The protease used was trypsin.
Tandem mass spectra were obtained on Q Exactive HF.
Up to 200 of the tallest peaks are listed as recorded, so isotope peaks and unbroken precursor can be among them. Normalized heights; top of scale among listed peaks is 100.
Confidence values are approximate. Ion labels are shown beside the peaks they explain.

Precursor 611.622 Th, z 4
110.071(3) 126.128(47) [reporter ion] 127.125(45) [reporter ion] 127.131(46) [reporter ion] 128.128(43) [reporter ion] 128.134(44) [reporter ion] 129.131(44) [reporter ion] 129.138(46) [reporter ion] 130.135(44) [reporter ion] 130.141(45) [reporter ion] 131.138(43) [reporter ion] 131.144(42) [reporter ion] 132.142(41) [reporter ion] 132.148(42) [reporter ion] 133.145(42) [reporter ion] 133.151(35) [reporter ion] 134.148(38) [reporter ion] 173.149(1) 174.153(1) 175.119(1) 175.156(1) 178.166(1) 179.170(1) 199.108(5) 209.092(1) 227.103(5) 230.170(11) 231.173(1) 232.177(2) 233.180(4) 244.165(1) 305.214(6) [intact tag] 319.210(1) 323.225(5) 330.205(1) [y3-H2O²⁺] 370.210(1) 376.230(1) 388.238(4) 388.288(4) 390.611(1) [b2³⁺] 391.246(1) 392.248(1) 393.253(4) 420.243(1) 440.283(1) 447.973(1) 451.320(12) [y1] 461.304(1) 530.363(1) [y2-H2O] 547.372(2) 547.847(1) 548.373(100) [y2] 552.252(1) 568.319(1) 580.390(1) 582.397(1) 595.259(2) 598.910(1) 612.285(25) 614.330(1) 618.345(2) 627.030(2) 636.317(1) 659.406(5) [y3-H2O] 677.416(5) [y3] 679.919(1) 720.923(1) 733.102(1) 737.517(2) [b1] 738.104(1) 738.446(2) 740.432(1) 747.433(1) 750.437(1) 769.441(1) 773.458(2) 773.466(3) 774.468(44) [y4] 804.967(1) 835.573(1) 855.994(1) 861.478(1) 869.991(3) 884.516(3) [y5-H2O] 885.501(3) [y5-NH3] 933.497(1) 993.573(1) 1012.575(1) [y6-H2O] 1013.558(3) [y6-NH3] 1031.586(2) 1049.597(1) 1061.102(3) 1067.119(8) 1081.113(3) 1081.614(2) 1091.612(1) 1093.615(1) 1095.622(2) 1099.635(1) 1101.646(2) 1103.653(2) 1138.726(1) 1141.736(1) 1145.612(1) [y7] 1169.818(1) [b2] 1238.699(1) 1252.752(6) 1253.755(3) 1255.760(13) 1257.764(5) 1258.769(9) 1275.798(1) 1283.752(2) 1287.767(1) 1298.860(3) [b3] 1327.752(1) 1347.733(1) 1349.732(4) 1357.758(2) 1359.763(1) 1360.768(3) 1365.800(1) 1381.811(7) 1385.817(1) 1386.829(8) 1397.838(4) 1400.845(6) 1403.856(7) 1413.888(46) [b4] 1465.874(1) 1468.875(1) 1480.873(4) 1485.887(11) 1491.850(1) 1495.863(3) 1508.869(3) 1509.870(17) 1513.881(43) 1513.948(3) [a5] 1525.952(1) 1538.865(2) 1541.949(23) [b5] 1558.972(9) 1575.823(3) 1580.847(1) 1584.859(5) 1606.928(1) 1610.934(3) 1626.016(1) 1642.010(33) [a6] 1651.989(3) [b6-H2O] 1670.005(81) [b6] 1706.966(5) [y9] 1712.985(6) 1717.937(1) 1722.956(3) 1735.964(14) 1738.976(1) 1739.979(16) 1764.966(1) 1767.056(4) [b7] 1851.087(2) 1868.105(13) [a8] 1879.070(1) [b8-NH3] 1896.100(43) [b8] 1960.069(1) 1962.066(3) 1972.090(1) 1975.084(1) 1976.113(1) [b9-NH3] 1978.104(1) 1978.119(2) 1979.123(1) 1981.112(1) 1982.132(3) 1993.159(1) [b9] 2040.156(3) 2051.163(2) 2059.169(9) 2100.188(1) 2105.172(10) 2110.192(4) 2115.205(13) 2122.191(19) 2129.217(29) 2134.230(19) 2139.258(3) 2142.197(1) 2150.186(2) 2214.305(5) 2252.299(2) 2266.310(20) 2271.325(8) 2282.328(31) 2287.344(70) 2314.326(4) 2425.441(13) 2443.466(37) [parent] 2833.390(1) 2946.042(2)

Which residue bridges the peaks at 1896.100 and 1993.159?
Measured gap 97.059 versus residue mass 97.053: a match to proline (P).

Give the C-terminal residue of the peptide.
K, lysine.

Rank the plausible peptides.
[+304.2071]-K[+304.2071]K[+304.2071]EDQQPEPK[+304.2071]
Confidence in the match: 99%
Other contenders: none close

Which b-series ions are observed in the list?
b1, b2, b3, b4, b5, b6, b7, b8 and b9.

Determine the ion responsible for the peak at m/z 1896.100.
At m/z 1896.100 the ion is b8, which denotes the first 8 residues (KKEDQQPE), charge 1+.